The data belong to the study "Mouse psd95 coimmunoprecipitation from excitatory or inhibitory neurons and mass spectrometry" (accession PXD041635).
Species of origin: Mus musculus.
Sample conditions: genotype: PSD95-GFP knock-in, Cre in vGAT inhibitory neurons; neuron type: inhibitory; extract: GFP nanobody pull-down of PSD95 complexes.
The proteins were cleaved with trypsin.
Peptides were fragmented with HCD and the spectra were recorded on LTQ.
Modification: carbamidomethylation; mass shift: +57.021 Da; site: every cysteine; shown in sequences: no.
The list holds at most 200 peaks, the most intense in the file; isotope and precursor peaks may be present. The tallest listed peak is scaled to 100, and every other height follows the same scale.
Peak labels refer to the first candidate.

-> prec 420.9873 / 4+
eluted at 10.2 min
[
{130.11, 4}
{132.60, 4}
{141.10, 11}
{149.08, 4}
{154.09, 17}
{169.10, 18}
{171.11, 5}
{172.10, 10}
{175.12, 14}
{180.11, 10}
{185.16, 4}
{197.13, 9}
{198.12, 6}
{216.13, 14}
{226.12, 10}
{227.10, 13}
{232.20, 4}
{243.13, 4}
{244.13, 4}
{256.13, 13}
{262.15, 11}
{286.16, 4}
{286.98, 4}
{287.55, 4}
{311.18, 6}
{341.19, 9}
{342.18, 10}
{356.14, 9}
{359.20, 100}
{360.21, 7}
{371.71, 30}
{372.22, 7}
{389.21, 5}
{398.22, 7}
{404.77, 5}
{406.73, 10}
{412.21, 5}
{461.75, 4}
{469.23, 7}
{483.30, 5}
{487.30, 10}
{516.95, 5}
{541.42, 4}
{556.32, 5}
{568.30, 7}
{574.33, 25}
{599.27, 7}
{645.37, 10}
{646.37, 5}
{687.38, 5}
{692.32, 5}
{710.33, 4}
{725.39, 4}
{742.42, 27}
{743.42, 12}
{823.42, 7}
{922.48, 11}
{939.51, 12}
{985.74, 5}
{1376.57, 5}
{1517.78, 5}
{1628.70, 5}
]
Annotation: 175.12 [y1+]; 262.15 [y2+]; 359.20 [y3+]; 180.11 [y3++]; 487.30 [y4+]; 574.33 [y5+]; 645.37 [y6+]; 742.42 [y7+]; 371.71 [y7++]; 360.21 [y13++++]; 244.13 [b2+]; 939.51 [b8+]; 341.19 [y3-H2O+]; 342.18 [y3-NH3+]; 556.32 [y5-H2O+]; 725.39 [y7-NH3+]; 226.12 [b2-H2O+]; 227.10 [b2-NH3+]; 710.33 [b6-NH3+]; 823.42 [b7-NH3+]; 412.21 [b7-NH3++]; 922.48 [b8-NH3+]; 461.75 [b8-NH3++]; 216.13 [a2+]; 141.10 [internal-PA-CO]; 169.10 [internal-PA]; 197.13 [internal-VP]; 243.13 [internal-EI]; 256.13 [internal-PAS]; 356.14 [internal-PEE]; 469.23 [internal-PEEI]; 568.30 [internal-PEEIV]; 372.22 [y7++ iso1]; 646.37 [y6+ iso1]; 743.42 [y7+ iso1]
Candidate sequences:
  KDKPEEIVPASKPSR, probability 99%
Mods: none | Elemental formula: C73H125N21O24 | Mass error: -0.3 ppm | Matched intensity: 75% | Bond coverage: 8 of 14 | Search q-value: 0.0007 | Source protein: SH3 and multiple ankyrin repeat domains protein 2 (Shank2, Q80Z38) | Location: 394-408 | Measured neutral mass: 1679.920 Da